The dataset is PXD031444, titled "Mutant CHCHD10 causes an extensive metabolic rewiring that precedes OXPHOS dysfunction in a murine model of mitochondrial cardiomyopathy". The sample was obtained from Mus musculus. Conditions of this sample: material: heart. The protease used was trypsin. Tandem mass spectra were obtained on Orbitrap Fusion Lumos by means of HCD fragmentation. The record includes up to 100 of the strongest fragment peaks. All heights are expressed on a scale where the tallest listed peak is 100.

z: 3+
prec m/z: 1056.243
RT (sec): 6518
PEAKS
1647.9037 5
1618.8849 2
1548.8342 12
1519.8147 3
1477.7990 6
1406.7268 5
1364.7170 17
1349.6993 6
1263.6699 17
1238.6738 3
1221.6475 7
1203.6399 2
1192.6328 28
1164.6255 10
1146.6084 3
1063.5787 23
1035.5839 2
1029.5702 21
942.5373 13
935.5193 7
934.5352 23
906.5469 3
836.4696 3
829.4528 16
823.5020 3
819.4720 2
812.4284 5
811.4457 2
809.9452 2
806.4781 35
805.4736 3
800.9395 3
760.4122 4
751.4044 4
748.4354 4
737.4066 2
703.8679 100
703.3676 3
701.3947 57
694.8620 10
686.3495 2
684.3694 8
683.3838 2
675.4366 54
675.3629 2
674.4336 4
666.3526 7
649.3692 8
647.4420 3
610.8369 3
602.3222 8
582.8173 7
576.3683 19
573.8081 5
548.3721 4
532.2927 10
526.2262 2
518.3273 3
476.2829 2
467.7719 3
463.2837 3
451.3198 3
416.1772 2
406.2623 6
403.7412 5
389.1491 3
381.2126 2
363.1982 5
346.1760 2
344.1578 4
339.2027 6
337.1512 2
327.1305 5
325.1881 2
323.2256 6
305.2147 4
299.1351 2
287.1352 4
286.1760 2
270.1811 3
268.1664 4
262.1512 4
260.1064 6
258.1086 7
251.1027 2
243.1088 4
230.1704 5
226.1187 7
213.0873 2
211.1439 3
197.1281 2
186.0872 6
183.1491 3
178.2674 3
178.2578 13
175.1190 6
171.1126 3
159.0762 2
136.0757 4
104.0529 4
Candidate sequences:
  (+304.21)-TGLVMQETGQGLVALTAYSLQPQLTSR | 0.99
Calculated monoisotopic mass: 3165.7028 Da
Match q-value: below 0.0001
Protein: Xin actin-binding repeat-containing protein 1 (Xirp1, O70373)
Protein positions: 897-923
Observed mass: 3165.707 Da
Order not shown by the fragments: P22-Q23
Peak assignments:
701.3947,y6
675.4366,b4
806.4781,b5
1192.6328,y10
934.5352,b6
1063.5787,b7
1029.5702,y9
576.3683,b3
1364.7170,y12
1263.6699,y11
829.4528,y7
942.5373,y8
1548.8342,y14
1164.6255,b8
684.3694,y6-17
226.1187,int. QP
1221.6475,b9
258.1086,int. QE
1477.7990,y13
406.2623,b1
186.0872,int. GQ
260.1064,int. MQ
1349.6993,b10
339.2027,int. LQP
175.1190,y1
363.1982,y3
1406.7268,b11
1647.9037,y15
812.4284,y7-17
287.1352,int. TGQ
104.0529,Imm-M
548.3721,a3
344.1578,int. TGQG
243.1088,int. GQG
262.1512,y2
268.1664,int. ALT-18
136.0757,Imm-Y
305.2147,intact tag
1146.6084,b8-18
389.1491,int. MQE
270.1811,int. GLV
463.2837,b2
647.4420,a4
171.1126,int. GL
906.5469,a6
1519.8147,b12
476.2829,y4
1618.8849,b13
811.4457,y7-18
159.0762,int. TG
683.3838,y6-18
346.1760,y3-17
416.1772,int. QETG
286.1760,int. ALT
251.1027,int. YS
1203.6399,b9-18
1035.5839,a7